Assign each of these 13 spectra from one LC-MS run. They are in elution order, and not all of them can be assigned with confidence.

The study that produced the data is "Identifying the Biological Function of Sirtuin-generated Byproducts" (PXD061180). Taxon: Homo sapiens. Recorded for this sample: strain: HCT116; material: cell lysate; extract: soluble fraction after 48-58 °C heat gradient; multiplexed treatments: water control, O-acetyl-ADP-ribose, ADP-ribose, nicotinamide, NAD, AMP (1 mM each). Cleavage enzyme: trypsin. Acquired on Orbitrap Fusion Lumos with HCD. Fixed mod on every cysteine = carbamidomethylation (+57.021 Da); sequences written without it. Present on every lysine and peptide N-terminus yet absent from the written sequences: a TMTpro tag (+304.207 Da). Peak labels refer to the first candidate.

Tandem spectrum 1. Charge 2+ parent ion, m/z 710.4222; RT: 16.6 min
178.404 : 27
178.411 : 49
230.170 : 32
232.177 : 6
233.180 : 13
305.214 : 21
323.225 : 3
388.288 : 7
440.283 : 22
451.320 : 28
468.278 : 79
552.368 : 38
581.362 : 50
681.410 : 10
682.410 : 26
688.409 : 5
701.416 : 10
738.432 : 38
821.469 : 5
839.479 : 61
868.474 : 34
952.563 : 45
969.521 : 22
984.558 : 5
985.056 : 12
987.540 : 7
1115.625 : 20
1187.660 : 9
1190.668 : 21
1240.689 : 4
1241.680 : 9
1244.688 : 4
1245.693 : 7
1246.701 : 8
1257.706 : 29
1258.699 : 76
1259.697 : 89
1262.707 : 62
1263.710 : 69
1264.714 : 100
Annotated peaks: y1 at 451.320 | y2 at 552.368 | y3 at 681.410 | y4 at 738.432 | y5 at 839.479 | y6 at 952.563 | b1 at 468.278 | b2 at 581.362 | b3 at 682.410 | b5 at 868.474 | b6 at 969.521 | y5-H2O at 821.469 | a1 at 440.283 | prec-H2O 2+ at 701.416 | cleaved tag at 305.214
Match: YITGETK
Confidence: 0.99
Cleavage: one end was not made by the enzyme

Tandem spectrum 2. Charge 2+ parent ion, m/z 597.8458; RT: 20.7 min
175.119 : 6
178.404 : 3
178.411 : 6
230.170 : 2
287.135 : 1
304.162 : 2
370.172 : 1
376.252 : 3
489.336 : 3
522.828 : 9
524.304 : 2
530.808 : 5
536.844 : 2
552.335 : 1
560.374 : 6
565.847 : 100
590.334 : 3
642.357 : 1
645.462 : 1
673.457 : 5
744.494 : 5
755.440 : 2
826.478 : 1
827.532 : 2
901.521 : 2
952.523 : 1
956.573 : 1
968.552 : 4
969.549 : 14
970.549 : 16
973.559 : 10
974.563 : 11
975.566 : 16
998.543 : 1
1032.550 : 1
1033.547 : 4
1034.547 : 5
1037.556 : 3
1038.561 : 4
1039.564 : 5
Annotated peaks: y1 at 175.119 | y2 at 304.162 | b1 at 376.252 | b2 at 489.336 | b3 at 560.374 | b4 at 673.457 | b5 at 744.494 | y2-NH3 at 287.135 | y6-CH4SO at 642.357 | y7-CH4SO at 755.440 | b6-CH4SO at 827.532 | b7-CH4SO at 956.573 | a4 at 645.462 | prec-CH4SO 2+ at 565.847
Match: ALALAM[+15.9949]ER
Confidence: 0.90
Protein: Proteasome subunit beta type-6 (PSMB6, P28072)
Cleavage: one end was not made by the enzyme

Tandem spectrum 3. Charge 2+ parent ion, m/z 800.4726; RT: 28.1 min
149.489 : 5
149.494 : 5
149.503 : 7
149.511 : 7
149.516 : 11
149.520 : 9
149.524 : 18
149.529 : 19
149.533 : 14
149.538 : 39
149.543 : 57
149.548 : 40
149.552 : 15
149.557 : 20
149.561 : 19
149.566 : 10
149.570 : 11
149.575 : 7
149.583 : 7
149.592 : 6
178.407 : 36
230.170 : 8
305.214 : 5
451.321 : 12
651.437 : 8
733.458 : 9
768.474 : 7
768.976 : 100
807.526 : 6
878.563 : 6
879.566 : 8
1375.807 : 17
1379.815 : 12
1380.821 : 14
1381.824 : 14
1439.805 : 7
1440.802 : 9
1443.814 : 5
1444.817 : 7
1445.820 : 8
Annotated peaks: y1 at 451.321 | y3 at 651.437 | y5 at 807.526 | y6 at 878.563 | prec-CH4SO 2+ at 768.474 | cleaved tag at 305.214
Match: GM[+15.9949]NVAGVSLK
Confidence: 0.60

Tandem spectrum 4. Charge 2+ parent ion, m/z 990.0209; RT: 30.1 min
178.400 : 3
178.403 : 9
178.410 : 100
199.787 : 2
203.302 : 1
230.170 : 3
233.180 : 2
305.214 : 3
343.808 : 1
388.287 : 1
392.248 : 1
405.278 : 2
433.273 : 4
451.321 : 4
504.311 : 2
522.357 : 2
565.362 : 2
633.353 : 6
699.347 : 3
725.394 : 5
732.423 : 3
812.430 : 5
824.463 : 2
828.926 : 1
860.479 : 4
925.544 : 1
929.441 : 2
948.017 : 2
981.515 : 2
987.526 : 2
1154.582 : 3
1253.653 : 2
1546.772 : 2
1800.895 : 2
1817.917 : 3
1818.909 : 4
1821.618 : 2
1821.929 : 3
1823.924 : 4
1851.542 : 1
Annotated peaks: y1 at 451.321 | y2 at 565.362 | y3 at 725.394 | y4 at 824.463 | y5 at 987.526 | b1 at 433.273 | b2 at 504.311 | b3 at 633.353 | b4 at 732.423 | b5 at 860.479 | b7 at 1154.582 | b8 at 1253.653 | a1 at 405.278 | cleaved tag at 305.214
Match: QAEVQMYVCNK picked at isotope +1
Confidence: 0.99
Protein: Procollagen galactosyltransferase 1 (COLGALT1, Q8NBJ5)

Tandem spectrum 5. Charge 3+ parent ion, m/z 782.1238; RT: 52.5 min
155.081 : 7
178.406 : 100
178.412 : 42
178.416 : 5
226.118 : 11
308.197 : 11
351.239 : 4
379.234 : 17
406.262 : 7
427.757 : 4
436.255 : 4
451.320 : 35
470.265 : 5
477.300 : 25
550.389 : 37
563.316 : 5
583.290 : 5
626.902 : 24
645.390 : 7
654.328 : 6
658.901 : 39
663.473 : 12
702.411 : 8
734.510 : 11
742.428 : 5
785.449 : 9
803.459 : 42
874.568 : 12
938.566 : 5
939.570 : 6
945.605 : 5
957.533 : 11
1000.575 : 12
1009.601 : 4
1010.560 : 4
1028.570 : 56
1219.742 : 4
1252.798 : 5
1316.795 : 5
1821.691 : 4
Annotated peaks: y1 at 451.320 | y2 at 550.389 | y3 at 663.473 | y4 at 734.510 | y6 at 938.566 | y7 at 1009.601 | y9 at 1219.742 | y10 at 1316.795 | y10 2+ at 658.901 | b1 at 406.262 | b2 at 477.300 | b4 at 645.390 | b5 at 702.411 | b6 at 803.459 | b8 at 957.533 | b9 at 1028.570 | y6-CH4SO at 874.568 | y7-CH4SO at 945.605 | y10-CH4SO at 1252.798 | y10-CH4SO 2+ at 626.902 | b6-H2O at 785.449 | b9-H2O at 1010.560 | a9 at 1000.575 | internal PG at 155.081 | internal PAG at 226.118 | internal PPL at 308.197 | internal APPL at 379.234 | internal PPLAG at 436.255 | internal PPLAGM[+15.9949] at 583.290
Match: TAPAGTPGAPPLAGM[+15.9949]AIVK
Confidence: 0.99
Protein: Transcription intermediary factor 1-beta (TRIM28, Q13263)
Cleavage: one end was not made by the enzyme

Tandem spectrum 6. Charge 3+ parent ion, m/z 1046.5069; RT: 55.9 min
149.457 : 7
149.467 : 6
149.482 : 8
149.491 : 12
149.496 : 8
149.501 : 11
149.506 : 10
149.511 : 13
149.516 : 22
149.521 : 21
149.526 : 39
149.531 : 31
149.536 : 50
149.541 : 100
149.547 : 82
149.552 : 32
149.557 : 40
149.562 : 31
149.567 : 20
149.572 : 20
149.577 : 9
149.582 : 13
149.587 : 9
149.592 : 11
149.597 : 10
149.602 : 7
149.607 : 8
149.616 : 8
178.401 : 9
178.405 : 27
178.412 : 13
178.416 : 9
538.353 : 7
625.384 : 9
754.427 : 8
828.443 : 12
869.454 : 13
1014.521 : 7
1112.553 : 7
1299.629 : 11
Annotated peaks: y2 at 538.353 | y3 at 625.384 | y4 at 754.427 | y5 at 869.454 | y7 at 1112.553 | b5 at 828.443 | b6 at 1014.521 | b9 at 1299.629
Match: TSSFTWGNNINPNNSSGWDESSK
Confidence: 0.90
Protein: Trinucleotide repeat-containing gene 6A protein (TNRC6A, Q8NDV7)

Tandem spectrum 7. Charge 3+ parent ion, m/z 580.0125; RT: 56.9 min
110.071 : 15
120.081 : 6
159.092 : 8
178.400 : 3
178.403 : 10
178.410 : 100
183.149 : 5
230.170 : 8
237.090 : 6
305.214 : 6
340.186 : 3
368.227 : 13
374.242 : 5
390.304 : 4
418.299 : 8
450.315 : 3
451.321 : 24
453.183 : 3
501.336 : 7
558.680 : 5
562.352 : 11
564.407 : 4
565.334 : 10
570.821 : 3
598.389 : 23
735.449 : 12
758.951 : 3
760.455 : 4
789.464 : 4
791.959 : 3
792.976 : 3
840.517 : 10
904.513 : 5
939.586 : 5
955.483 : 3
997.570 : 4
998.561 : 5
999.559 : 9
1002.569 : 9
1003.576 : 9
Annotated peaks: y1 at 451.321 | y2 at 598.389 | y3 at 735.449 | y3 2+ at 368.227 | b1 at 418.299 | b2 at 565.334 | b5 at 904.513 | b6 at 1003.576 | b7 2+ at 570.821 | b2-CH4SO at 501.336 | b5-CH4SO at 840.517 | b6-CH4SO at 939.586 | a1 at 390.304 | prec-CH4SO 3+ at 558.680 | internal PIE at 340.186 | H immonium at 110.071 | F immonium at 120.081 | cleaved tag at 305.214
Match: IM[+15.9949]PIEVHFK
Confidence: 0.99
Protein: Protein ENL (MLLT1, Q03111)
Cleavage: one end was not made by the enzyme

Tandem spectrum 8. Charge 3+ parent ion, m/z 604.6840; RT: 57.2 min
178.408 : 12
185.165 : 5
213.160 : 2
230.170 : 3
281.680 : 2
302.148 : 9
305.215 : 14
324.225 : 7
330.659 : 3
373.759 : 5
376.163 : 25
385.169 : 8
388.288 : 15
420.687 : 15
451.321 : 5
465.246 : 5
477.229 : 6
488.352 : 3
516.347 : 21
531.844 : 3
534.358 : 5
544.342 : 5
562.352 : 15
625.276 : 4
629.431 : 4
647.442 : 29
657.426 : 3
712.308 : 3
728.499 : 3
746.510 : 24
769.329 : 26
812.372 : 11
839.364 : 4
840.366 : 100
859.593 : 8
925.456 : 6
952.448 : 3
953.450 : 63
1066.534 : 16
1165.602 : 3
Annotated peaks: y1 at 451.321 | y2 at 534.358 | y3 at 647.442 | y3 2+ at 324.225 | y4 at 746.510 | y4 2+ at 373.759 | y5 at 859.593 | b1 at 465.246 | b2 at 625.276 | b3 at 712.308 | b4 at 769.329 | b5 at 840.366 | b6 at 953.450 | b7 at 1066.534 | b8 at 1165.602 | y2-H2O at 516.347 | y3-H2O at 629.431 | y4-H2O at 728.499 | a5 at 812.372 | a6 at 925.456 | internal IV-CO at 185.165 | internal IV at 213.160 | cleaved tag at 305.215
Match: CCSGAIIVLT[-18.0106]K
Confidence: 0.90
Protein: Pyruvate kinase PKM (PKM, P14618)

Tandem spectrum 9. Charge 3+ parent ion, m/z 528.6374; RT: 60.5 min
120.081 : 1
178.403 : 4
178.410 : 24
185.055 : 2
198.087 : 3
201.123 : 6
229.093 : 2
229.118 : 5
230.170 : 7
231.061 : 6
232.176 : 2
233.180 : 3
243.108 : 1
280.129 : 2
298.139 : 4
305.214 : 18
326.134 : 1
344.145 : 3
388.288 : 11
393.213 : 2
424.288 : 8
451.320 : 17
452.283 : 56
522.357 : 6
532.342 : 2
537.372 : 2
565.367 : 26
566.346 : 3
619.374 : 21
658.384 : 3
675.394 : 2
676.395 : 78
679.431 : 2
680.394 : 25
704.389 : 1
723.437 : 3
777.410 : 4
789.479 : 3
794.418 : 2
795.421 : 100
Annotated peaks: y1 at 451.320 | y2 at 522.357 | y3 at 619.374 | y4 at 676.395 | y5 at 789.479 | b1 at 452.283 | b2 at 565.367 | b3 at 680.394 | b4 at 795.421 | y4-H2O at 658.384 | b4-H2O at 777.410 | a1 at 424.288 | a2 at 537.372 | internal LD-CO at 201.123 | internal LD at 229.118 | internal DD at 231.061 | internal LDD at 344.145 | F immonium at 120.081 | cleaved tag at 305.214
Match: FLDDLGN[-17.0265]AK
Confidence: 0.75

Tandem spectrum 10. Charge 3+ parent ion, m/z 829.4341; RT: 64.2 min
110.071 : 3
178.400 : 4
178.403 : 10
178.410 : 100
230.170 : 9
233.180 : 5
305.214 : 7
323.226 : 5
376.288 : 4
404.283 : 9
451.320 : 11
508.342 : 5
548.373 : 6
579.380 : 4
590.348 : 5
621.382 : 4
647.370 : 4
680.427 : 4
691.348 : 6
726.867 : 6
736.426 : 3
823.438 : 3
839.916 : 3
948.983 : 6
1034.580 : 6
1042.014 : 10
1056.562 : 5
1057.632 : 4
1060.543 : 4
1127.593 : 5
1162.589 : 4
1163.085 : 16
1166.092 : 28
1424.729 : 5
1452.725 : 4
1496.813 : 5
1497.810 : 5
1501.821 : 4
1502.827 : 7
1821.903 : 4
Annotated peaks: y1 at 451.320 | y2 at 508.342 | y3 at 579.380 | y4 at 680.427 | y7 at 1056.562 | y8 at 1127.593 | y15 2+ at 948.983 | y17 2+ at 1042.014 | b1 at 404.283 | b3 at 590.348 | b4 at 647.370 | b8 at 1060.543 | a1 at 376.288 | prec-H2O 3+ at 823.438 | cleaved tag at 305.214
Match: VGEGPGVCWLAPEQTAGK with a sodium ion in place of a proton (+21.982 Da); the site is not settled
Confidence: 0.90
Protein: Aminopeptidase B (RNPEP, Q9H4A4)

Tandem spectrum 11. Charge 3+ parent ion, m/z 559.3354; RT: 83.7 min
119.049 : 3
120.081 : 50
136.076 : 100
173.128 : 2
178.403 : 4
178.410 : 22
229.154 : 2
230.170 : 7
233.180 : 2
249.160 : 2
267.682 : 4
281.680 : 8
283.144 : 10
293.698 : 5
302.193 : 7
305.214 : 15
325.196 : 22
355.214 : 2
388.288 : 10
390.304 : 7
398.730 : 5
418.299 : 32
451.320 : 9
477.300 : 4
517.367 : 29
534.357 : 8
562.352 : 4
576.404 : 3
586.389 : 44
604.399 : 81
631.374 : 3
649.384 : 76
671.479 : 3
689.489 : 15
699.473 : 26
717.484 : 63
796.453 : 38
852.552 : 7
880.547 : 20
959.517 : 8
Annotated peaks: y1 at 451.320 | y2 at 534.357 | y2 2+ at 267.682 | y3 at 649.384 | y3 2+ at 325.196 | y4 at 796.453 | y4 2+ at 398.730 | y5 at 959.517 | b1 at 418.299 | b2 at 517.367 | b3 at 604.399 | b4 at 717.484 | b5 at 880.547 | y3-H2O at 631.374 | b3-H2O at 586.389 | b4-H2O at 699.473 | a1 at 390.304 | a3 at 576.404 | a4 at 689.489 | a5 at 852.552 | F immonium at 120.081 | Y immonium at 136.076 | cleaved tag at 305.214
Match: LVSLYFDT[-18.0106]K
Confidence: 0.80
Next best: LVSLYFD[-18.0106]TK (0.10)
Too few site-determining ions to place the modification firmly.
Protein: 26S proteasome non-ATPase regulatory subunit 11 (PSMD11, O00231)

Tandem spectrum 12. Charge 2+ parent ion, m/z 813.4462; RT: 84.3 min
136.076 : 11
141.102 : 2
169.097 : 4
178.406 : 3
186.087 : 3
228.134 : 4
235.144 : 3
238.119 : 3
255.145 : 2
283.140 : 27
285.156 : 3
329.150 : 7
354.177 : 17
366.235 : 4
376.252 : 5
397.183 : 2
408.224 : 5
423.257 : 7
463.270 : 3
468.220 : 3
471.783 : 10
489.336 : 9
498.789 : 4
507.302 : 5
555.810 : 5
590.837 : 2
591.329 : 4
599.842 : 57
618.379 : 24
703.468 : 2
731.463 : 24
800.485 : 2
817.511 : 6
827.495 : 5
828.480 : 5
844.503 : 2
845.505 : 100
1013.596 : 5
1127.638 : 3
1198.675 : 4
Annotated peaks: y2 at 329.150 | b1 at 376.252 | b2 at 489.336 | b3 at 618.379 | b4 at 731.463 | b5 at 845.505 | b7 at 1013.596 | b8 at 1127.638 | b9 at 1198.675 | b5-H2O at 827.495 | b5-NH3 at 828.480 | a4 at 703.468 | a5 at 817.511 | internal PA-CO at 141.102 | internal PA at 169.097 | internal AN at 186.087 | internal LN at 228.134 | internal NPA at 283.140 | internal NAV at 285.156 | internal PANA at 354.177 | internal NPAN at 397.183 | Y immonium at 136.076
Match: AIELNPANAVYF
Confidence: 0.99
Protein: Small glutamine-rich tetratricopeptide repeat-containing protein alpha (SGTA, O43765)
Cleavage: one end was not made by the enzyme

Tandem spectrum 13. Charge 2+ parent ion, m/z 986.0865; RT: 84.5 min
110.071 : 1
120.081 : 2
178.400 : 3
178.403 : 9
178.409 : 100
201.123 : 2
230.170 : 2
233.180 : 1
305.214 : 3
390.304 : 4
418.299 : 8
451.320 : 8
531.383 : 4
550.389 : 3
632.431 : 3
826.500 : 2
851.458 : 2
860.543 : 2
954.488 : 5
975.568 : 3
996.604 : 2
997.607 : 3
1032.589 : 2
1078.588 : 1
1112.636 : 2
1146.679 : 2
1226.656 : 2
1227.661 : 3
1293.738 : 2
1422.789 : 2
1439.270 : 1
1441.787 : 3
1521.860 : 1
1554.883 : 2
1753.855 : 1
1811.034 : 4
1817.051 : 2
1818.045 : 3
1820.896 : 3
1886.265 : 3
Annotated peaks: y1 at 451.320 | y2 at 550.389 | y4 at 826.500 | y6 at 996.604 | y8 at 1226.656 | b1 at 418.299 | b2 at 531.383 | b3 at 632.431 | b5 at 860.543 | b6 at 975.568 | b7 at 1032.589 | y10-H2O at 1422.789 | a1 at 390.304 | F immonium at 120.081 | cleaved tag at 305.214 | y6 iso1 at 997.607
Match: ILTIDDGIFEVK
Confidence: 0.99
Cleavage: one end was not made by the enzyme